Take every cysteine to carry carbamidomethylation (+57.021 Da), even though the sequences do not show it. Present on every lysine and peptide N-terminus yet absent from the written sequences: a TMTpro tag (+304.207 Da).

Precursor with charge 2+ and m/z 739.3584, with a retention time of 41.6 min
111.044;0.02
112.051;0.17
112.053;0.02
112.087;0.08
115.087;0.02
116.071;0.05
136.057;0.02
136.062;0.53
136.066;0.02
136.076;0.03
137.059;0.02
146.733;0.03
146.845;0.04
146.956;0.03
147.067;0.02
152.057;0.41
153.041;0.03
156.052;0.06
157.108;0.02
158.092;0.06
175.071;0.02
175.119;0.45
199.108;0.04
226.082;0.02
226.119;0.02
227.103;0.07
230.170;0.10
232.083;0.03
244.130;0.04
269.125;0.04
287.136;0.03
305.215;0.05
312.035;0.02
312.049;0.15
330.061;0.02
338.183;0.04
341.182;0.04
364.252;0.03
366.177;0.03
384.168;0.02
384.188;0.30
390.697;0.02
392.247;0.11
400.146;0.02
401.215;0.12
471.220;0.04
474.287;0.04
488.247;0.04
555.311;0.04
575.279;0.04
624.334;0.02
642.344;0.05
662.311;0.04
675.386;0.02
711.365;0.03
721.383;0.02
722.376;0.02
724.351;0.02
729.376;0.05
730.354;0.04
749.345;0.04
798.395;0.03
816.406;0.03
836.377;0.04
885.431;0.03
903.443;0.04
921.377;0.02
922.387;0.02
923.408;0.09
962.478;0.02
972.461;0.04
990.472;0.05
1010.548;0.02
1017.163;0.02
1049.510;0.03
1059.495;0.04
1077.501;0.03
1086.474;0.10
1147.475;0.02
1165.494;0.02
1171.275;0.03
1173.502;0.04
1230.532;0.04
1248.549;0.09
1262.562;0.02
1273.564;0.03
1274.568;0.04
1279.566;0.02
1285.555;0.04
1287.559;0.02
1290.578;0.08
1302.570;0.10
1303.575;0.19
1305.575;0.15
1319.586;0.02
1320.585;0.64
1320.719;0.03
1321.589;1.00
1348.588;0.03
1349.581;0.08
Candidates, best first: {"SYSSSSSSPER": "very strong"}
Mods: only the fixed ones | Formula: C54[13C]7H97N15[15N]2O25 | Monoisotopic mass: 1476.7017 Da | Mass error: +0.4 ppm | Intensity explained: 31% | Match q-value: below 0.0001 | Protein's organism: Homo sapiens
Identified fragments: y1 (175.119); y3 (401.215); y4 (488.247); y5 (575.279); y6 (662.311); y7 (749.345); y8 (836.377); y9 (923.408); y10 (1086.474); b1 (392.247); b2 (555.311); b3 (642.344); b4 (729.376); b5 (816.406); b6 (903.443); b7 (990.472); b8 (1077.501); y1-18 (157.108); y1-17 (158.092); y2-17 (287.136); y3-17 (384.188); y4-17 (471.220); b3-18 (624.334); b4-18 (711.365); b5-18 (798.395); b6-18 (885.431); b7-18 (972.461); b8-18 (1059.495); a1 (364.252); a7 (962.478); a8 (1049.510); prec-18^2 (730.354); imm. R-17 (112.087); imm. Y (136.076); intact tag (305.215)

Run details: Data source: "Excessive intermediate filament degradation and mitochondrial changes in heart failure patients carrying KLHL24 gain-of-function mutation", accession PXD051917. organism=Homo sapiens. The proteins underwent trypsin digestion. Spectra were acquired by HCD fragmentation; the instrument was Orbitrap Exploris 480.